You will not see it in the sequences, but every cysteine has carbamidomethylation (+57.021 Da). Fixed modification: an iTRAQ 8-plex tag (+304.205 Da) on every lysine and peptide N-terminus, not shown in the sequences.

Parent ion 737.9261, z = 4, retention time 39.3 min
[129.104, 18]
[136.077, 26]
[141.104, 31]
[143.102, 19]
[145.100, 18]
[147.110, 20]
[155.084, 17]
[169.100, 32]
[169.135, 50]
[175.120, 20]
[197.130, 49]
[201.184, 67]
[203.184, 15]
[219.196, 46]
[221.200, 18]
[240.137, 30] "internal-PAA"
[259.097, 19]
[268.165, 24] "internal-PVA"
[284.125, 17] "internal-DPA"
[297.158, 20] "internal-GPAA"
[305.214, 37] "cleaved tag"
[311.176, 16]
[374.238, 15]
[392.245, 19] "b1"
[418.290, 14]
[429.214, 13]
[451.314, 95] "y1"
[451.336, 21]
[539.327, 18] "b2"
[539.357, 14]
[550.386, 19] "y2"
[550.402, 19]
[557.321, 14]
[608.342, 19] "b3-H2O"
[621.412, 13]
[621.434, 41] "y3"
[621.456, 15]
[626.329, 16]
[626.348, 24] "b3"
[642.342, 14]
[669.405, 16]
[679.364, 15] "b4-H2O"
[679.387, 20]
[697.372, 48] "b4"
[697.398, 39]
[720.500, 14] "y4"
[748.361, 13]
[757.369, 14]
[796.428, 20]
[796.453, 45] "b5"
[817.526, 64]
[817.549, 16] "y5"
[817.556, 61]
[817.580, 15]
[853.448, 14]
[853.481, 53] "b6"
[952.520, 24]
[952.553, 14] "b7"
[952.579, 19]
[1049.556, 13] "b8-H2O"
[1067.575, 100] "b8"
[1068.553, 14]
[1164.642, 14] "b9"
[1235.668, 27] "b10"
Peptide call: SFSAVGVDPAIM[+15.9949]GVGPAAAIPVAVK, probability 0.99
Modifications: oxidation on M12; Elemental formula: C120[13C]14H222N32[15N]2O37S; Theoretical neutral mass: 2947.6666 Da; Mass error: +2.9 ppm; Explained intensity: 42%; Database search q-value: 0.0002

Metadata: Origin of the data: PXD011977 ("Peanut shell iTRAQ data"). Taxonomy: Arachis hypogaea. Enzymatic digestion was performed using trypsin. The peptides were measured on TripleTOF 5600.